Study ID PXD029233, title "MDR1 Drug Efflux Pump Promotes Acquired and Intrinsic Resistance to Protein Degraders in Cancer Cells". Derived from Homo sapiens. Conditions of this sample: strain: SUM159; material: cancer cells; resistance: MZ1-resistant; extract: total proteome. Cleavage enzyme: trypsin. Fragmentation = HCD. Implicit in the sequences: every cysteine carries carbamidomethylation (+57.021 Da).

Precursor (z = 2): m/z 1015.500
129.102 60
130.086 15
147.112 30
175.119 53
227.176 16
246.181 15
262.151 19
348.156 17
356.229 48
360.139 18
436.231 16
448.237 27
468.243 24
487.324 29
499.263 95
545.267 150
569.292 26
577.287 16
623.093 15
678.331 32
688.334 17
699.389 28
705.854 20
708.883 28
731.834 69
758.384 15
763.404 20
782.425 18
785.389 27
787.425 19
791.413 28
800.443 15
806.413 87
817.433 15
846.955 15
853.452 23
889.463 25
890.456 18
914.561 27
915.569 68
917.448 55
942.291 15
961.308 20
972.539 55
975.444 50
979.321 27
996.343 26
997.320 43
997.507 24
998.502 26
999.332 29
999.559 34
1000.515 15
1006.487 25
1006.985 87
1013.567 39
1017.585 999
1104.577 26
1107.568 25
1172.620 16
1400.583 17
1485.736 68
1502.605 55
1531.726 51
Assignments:
* 175.119 = y1
* 499.263 = b4
* 545.267 = y5
* 699.389 = b6
* 1006.487 = precursor-H2O^2
* 1006.985 = precursor-NH3^2
* 1485.736 = b15
* 1531.726 = y16
Plausible peptides:
* RVQDLSAGGQGSLTDSGPER: about even
Neutral mass: 2028.985 Da